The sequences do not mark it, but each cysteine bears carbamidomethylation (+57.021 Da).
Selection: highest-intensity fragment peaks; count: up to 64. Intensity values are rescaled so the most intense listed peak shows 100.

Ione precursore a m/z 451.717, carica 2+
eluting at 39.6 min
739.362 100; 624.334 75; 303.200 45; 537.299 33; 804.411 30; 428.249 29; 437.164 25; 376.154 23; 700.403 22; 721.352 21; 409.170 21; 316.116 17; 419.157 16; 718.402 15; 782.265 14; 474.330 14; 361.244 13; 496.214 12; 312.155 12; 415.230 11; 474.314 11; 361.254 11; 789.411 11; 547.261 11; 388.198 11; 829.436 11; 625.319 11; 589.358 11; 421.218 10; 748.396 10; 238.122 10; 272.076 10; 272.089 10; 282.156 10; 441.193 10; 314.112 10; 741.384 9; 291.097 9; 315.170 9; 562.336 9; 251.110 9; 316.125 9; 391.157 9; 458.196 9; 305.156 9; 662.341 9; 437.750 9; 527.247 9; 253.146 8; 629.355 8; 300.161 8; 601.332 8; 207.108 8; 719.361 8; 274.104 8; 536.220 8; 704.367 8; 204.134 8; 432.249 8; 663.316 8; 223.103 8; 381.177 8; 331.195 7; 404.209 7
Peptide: YDSSFVGK, 99%
Modified residues: none
Formula: C41H59N9O14
Backbone bonds with an ion: 5 of 7
Source protein: Acetolactate synthase, mitochondrial (ilv1, P36620)
Observed mass: 901.419 Da
Annotation: 204.134 is y2; 303.200 is y3; 437.164 is int(DSSF); 537.299 is y5; 624.334 is y6; 721.352 is y7-H2O; 739.362 is y7

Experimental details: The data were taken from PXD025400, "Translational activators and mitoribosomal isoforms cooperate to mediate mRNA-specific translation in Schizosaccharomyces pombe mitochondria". Organism: Schizosaccharomyces pombe 927. Conditions of this sample: material: mitochondria; extract: anti-cMyc immunoprecipitate. The proteins underwent trypsin digestion. These spectra were measured on timsTOF Pro.